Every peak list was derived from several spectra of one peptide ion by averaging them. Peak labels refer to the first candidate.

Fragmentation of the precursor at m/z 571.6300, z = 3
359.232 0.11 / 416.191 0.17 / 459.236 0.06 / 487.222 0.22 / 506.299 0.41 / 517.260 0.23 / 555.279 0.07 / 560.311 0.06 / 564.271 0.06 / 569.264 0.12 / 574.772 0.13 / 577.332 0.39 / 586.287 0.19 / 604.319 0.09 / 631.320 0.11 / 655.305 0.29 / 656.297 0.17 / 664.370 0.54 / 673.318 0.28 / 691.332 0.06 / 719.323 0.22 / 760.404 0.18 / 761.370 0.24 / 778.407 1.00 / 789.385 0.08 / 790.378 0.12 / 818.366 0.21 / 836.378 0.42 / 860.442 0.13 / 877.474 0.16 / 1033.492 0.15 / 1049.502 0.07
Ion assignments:
- y3 +LAR, 359.232
- y4 +F, 506.299
- y5 +A, 577.332
- y6 +S, 664.370
- y7 +N, 778.407
- y8 +V, 877.474
- b5, 487.222
- b6 +V, 586.287
- b7 +S, 673.318
- b8 +Y, 836.378
- y5-NH3, 560.311
- y8-NH3, 860.442
- y10-H2O^2+, 555.279
- b6-NH3, 569.264
- b7-H2O, 655.305
- b7-NH3, 656.297
- b8-H2O, 818.366
Proposed peptide: PFGNAVSYVNSAFLAR [confident, 99%]
Modifications: none
Formula: C79H117N21O22
Intensity explained: 71%
Bond coverage: 9 of 15
From protein: Indole-3-acetaldehyde oxidase (AO1, O23887)
Species: Zea mays

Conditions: Species sampled: Zea mays. Fragmentation: CID.